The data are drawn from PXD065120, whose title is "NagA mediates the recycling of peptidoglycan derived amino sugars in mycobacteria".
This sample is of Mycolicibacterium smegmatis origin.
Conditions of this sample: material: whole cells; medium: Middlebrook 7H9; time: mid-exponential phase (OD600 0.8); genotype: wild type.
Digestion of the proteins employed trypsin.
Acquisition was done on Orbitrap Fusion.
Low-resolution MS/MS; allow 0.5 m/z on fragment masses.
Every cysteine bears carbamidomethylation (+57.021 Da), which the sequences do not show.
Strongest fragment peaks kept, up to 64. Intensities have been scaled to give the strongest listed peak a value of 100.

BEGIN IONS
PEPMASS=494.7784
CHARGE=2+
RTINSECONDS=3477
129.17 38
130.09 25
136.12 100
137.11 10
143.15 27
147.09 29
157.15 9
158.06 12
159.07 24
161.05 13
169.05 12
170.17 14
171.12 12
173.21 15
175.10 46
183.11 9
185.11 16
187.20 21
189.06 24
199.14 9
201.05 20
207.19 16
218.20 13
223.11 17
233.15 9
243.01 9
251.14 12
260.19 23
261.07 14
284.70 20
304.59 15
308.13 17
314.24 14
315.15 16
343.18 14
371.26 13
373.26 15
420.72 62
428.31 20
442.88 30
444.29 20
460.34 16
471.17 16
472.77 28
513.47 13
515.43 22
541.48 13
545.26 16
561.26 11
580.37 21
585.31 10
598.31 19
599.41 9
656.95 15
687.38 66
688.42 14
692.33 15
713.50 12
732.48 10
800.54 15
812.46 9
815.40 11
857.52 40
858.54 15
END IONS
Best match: MGLGDAALIK
How sure: confident, 99%
Runners-up: none
Chemical formula: C43H77N11O13S
Theoretical neutral mass: 987.5423 Da
Precursor mass error: -0.1 ppm
Share of listed intensity explained: 28%
Bond coverage: 8 of 9
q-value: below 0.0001
Observed mass: 987.542 Da
Explained peaks: 687.38 y7 | 857.52 y9 | 129.17 y1-H2O | 147.09 y1 | 189.06 b2 | 260.19 y2 | 515.43 y5 | 444.29 y4 | 545.26 b6 | 858.54 y9 13C | 800.54 y8 | 373.26 y3 | 688.42 y7 13C | 161.05 a2